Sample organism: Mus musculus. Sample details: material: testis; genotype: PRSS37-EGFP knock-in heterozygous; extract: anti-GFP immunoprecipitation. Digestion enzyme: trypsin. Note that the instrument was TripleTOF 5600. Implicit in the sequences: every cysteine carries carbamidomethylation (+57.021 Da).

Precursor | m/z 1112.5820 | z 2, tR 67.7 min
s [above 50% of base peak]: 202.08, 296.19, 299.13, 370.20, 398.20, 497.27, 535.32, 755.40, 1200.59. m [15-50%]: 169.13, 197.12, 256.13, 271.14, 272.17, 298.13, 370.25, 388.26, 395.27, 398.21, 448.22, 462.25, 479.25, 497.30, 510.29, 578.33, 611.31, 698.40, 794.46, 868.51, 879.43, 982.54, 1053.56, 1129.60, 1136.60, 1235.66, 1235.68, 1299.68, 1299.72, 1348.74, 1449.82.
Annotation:
  398.20 b4
  299.13 b3
  497.27 b5
  202.08 b2
  535.32 y4
  370.20 a4
  755.40 y6
  1200.59 y10
  1053.56 y9
  1299.68 y11
  1136.60 y10-CH4SO
  578.33 b6-H2O
  388.26 y3
  479.25 b5-H2O
  698.40 y5
  448.22 int NLGY
  982.54 y8
  395.27 int PVVV
  271.14 a3
Proposed peptide: SNPVVVDTIVM(ox)ANLGYFQLK (0.99)
PTMs: oxidation on M11; Chemical formula: C101H162N24O30S; Calculated monoisotopic mass: 2223.1609 Da; Precursor mass error: -5.2 ppm; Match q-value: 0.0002; Protein match: UDP-glucose:glycoprotein glucosyltransferase 1 (Uggt2, E9Q4X2); Location: 1105-1124; Protein's organism: Mus musculus; Stretches of unproven order: S1-N2, V6-I9, N13-L14, Q18-K20